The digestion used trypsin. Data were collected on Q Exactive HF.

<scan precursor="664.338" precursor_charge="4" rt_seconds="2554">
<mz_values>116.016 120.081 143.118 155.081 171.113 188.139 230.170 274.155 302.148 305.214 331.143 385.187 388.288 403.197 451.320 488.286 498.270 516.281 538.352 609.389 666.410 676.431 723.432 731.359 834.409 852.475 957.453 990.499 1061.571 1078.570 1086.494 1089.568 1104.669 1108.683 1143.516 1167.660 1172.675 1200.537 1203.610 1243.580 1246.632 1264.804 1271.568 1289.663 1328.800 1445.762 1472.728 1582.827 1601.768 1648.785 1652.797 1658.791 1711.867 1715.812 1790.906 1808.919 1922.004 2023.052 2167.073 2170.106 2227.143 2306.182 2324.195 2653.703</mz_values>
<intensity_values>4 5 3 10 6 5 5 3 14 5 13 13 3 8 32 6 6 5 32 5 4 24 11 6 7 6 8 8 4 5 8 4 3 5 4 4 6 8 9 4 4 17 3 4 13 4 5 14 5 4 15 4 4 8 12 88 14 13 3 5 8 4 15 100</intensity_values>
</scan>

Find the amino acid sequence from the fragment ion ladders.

The precursor m/z of 664.338 at charge 4+ translates to a neutral mass of 2653.323 Da.

y series read C-terminus first; origin at water plus a proton (19.018):
y1 451.320: +432.302 = K(+304.21)
y2 538.352: +87.032 = S
y3 609.389: +71.037 = A
y4 666.410: +57.021 = G
y5 723.432: +57.022 = G
y6 852.475: +129.043 = E
y8 1078.570: +226.095 = a gap that could be E + P
y10 1289.663: +211.093 = a gap that could be N + P
y11 1445.762: +156.099 = R
y12 1582.827: +137.065 = H
y13 1711.867: +129.040 = E
y14 1808.919: +97.052 = P
y15 1922.004: +113.085 = L/I
y16 2023.052: +101.048 = T
y17 2170.106: +147.054 = F
y18 2227.143: +57.037 = G
y19 2324.195: +97.052 = P
Subtract the last y ion from the whole peptide (MH+): 330.14 = residues not identified by this step

b series | from N-terminus | start H+ (1.007):
b2 171.113: +170.106 = a gap that could be A + V, or G + L/I
b3 331.143: +160.030 = C(+57.02)

From these steps alone: <170.106>C(cam)PGFTLPEHR<211.093><226.095>EGGASK(tmtpro). Read L as L or I.

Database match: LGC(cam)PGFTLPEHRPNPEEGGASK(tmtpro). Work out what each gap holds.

LG weighs 170.106, for the gap of 170.106.
PN weighs 211.096, for the gap of 211.093.
PE weighs 226.095, for the gap of 226.095.
The whole peptide comes to 2653.324 Da, against 2653.323 measured.

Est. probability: 99%
Matched peaks: 120.08 immonium F; 143.12 a2; 155.08 int. PG; 171.11 b2; 302.15 int. PGF; 305.21 intact tag; 331.14 b3; 403.20 int. PGFT; 451.32 y1; 516.28 int. PGFTL; 538.35 y2; 609.39 y3; 666.41 y4; 723.43 y5; 731.36 int. PEHRPN; 852.48 y6; 957.45 b17-H2O^2; 1078.57 y8; 1289.66 y10; 1445.76 y11; 1582.83 y12; 1711.87 y13; 1790.91 y14-H2O; 1808.92 y14; 1922.00 y15; 2023.05 y16; 2170.11 y17; 2227.14 y18; 2306.18 y19-H2O; 2324.20 y19